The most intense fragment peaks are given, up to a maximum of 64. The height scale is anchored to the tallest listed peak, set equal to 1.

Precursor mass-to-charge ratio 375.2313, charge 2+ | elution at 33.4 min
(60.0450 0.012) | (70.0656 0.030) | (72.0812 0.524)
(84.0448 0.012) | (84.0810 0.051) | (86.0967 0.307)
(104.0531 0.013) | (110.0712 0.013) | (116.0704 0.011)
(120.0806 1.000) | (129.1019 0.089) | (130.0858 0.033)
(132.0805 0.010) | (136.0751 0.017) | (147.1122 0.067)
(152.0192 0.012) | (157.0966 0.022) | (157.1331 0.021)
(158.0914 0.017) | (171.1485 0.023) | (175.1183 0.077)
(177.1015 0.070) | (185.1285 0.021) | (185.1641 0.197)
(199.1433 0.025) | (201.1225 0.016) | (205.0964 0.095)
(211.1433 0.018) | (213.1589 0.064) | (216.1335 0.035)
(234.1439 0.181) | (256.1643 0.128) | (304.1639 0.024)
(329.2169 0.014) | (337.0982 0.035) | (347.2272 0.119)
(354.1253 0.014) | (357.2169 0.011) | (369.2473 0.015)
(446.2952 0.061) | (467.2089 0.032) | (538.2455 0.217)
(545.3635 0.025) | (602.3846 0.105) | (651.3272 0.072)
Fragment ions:
- 60.05: imm S
- 72.08: imm V
- 84.08: imm K-17
- 86.10: imm L/I
- 120.08: imm F
- 129.10: y1-18
- 130.09: y1-17
- 147.11: y1
- 157.10: int GV
- 171.15: int VV-28
- 177.10: a2
- 185.16: int VL-28
- 199.14: int VV
- 201.12: int LS
- 205.10: b2
- 213.16: int VL
- 216.13: y2-18
- 234.14: y2
- 256.16: int GVV
- 304.16: b3
- 329.22: y3-18
- 347.23: y3
- 369.25: int GVVL
- 446.30: y4
- 545.36: y5
- 602.38: y6
Proposed sequence: FGVVLSK 99%
Modified residues: none
Elemental formula: C36H60N8O9
Monoisotopic mass: 748.4483 Da
Cleavages seen: 6 of 6
From protein: DUF1731 domain-containing protein (PTTT1_LOCUS2606, A0A8J9TD36)
Location: 119-125
Species: Phaeodactylum tricornutum
Precursor neutral mass: 748.448 Da
Stretches of unproven order: none

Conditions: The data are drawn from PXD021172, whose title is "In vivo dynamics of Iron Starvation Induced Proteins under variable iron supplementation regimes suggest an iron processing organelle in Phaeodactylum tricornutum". The sample material stems from Phaeodactylum tricornutum. Protein cleavage by trypsin. The peptides were measured on Q Exactive Plus.